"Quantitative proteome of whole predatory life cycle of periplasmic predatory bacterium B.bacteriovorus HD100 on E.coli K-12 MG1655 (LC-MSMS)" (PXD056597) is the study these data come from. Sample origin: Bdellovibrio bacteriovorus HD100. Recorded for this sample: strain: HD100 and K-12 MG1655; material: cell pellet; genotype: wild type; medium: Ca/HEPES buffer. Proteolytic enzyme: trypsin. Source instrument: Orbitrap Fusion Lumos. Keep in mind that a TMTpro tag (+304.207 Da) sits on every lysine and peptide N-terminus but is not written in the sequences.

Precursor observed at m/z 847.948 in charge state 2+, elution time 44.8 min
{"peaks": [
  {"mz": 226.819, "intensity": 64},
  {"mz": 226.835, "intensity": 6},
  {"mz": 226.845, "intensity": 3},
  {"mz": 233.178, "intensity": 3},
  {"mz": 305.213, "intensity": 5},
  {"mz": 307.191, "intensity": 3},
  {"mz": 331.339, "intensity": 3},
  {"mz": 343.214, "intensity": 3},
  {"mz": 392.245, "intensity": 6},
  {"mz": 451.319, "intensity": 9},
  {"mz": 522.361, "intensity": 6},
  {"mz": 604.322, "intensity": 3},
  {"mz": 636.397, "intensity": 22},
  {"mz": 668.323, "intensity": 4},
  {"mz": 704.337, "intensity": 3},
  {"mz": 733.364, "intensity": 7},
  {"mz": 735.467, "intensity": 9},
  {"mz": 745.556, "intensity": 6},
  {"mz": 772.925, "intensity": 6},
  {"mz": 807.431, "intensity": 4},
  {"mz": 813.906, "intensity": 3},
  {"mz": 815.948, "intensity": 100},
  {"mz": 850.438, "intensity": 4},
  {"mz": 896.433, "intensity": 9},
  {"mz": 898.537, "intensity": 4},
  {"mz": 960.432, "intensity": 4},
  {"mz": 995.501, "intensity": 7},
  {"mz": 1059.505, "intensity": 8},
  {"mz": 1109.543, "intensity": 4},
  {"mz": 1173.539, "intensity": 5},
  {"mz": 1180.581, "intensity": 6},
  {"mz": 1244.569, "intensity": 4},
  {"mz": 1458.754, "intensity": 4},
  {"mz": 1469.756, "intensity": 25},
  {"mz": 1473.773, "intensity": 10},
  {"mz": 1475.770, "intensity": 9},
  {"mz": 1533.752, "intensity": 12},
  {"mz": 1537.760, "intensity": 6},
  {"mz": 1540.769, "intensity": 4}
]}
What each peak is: 305.21 intact tag, 392.25 b1, 451.32 y1, 522.36 y2, 604.32 b3-CH4SO, 636.40 y3, 668.32 b3, 733.36 b4-CH4SO, 735.47 y4, 815.95 parent-CH4SO²⁺, 896.43 b5-CH4SO, 898.54 y5, 960.43 b5, 995.50 b6-CH4SO, 1059.51 b6, 1109.54 b7-CH4SO, 1173.54 b7, 1180.58 b8-CH4SO, 1244.57 b8
First choice: SM[Oxidation]EEYVNAK (0.99)
Mods: oxidation on M2 | Calculated monoisotopic mass: 1693.8842 Da | Cleavages seen: 7 of 8 | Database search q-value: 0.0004 | Protein match: UDP-N-acetylmuramoylalanine--D-glutamate ligase (murD, Q6MIF8) | Protein positions: 200-208 | Organism: Bdellovibrio bacteriovorus | Precursor neutral mass: 1693.881 Da | Order not fixed by the main ion series: M2-E3